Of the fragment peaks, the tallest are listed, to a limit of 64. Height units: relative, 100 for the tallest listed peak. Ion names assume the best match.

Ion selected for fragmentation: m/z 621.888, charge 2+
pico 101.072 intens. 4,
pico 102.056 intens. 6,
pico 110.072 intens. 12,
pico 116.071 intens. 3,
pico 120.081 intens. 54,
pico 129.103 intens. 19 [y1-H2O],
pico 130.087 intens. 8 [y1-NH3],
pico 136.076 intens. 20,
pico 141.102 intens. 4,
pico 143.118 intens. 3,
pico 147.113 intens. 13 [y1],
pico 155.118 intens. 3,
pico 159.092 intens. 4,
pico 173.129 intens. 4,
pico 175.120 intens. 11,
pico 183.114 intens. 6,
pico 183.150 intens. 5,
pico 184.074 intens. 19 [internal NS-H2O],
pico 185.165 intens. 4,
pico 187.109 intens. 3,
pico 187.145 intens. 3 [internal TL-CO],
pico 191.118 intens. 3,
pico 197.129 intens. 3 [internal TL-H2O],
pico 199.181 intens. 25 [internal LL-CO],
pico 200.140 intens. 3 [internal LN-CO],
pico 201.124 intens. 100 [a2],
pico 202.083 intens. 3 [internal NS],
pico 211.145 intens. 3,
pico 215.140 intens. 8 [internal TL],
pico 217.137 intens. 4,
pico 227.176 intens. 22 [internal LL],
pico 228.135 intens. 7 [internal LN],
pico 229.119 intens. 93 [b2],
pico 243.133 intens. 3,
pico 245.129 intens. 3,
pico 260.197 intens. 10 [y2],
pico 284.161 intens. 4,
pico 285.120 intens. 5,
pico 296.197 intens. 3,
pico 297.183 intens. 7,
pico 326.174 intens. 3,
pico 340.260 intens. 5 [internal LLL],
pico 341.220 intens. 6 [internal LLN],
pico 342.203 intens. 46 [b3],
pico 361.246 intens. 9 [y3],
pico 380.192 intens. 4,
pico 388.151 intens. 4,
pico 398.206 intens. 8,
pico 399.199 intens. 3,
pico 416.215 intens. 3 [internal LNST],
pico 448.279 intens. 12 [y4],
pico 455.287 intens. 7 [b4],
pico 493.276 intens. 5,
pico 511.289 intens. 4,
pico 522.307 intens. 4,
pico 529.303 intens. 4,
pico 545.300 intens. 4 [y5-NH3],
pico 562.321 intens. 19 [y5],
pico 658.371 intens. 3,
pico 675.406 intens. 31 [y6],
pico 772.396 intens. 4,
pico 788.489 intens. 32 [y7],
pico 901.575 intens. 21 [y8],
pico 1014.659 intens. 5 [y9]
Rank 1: DLLLLLNSTLK (very strong)
Calculated mass: 1241.7595 Da; Explained intensity: 70%; Bonds covered: 9 of 10; Organism: Neurospora crassa; Observed mass: 1241.761 Da; Order not shown by the fragments: D1-L2

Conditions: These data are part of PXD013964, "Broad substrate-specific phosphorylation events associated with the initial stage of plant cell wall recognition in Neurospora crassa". Sample source (organism): Neurospora crassa. Sample conditions: strain: FGSC 2489; genotype: wild type; medium: Vogel's salts, pre-grown on 2% sucrose; treatment: cellobiose; dose: 0.5%; time: 2 minute. Proteolysis was carried out with trypsin. Tandem mass spectra were obtained on Q Exactive.